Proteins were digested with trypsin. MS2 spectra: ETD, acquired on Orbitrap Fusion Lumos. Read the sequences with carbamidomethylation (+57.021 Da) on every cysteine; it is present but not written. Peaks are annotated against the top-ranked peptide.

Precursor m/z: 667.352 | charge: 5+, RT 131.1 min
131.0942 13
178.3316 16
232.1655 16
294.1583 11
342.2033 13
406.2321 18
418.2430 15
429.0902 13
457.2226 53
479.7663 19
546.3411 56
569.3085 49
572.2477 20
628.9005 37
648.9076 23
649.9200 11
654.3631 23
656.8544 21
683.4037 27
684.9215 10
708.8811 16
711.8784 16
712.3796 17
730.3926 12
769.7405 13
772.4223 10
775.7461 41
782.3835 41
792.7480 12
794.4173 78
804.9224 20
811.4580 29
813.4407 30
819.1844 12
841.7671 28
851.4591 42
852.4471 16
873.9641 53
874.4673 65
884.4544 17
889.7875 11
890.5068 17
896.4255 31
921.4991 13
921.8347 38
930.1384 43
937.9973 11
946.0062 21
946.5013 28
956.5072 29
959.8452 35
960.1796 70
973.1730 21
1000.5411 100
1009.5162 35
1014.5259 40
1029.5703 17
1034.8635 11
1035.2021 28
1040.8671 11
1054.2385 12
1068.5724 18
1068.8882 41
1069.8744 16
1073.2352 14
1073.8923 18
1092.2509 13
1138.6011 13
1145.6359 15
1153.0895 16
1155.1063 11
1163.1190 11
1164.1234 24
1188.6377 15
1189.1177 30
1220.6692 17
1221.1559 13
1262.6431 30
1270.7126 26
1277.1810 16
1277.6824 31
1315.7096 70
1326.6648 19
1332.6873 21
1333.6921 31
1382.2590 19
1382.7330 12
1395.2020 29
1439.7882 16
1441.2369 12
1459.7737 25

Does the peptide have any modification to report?
No, there is none to report.

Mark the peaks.
131.0942  z1
294.1583  z2
457.2226  z3
572.2477  z4
782.3835  z6
896.4255  z7
1009.5162  z8
569.3085  z9++
654.3631  z11++
711.8784  z12++
873.9641  z15++
937.9973  z16++
1153.0895  z19++
792.7480  z20+++
841.7671  z21+++
884.4544  z22+++
930.1384  z23+++
1034.8635  z25+++
232.1655  c2
418.2430  c3
546.3411  c4
683.4037  c5
342.2033  c5++
811.4580  c6
406.2321  c6++
479.7663  c7++
1029.5703  c8
656.8544  c10++
1459.7737  c11
730.3926  c11++
794.4173  c12++
956.5072  c15++
1163.1190  c19++
775.7461  c19+++
813.4407  c20+++
851.4591  c21+++
921.4991  c23+++
959.8452  c24+++
712.3796  z12++ iso1
874.4673  z15++ iso1
921.8347  c23+++ iso1
960.1796  c24+++ iso1
1035.2021  z25+++ iso1

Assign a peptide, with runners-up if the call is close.
TLWKHQFAWPFQQPVDAVKLNLPDYYK 0.99

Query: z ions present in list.
z1, z2, z3, z4, z6, z7, z8, z9, z11, z12, z15, z16, z19, z20, z21, z22, z23 and z25.

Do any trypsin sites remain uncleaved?
Yes, 2; the enzyme did not cut after K4 and K19.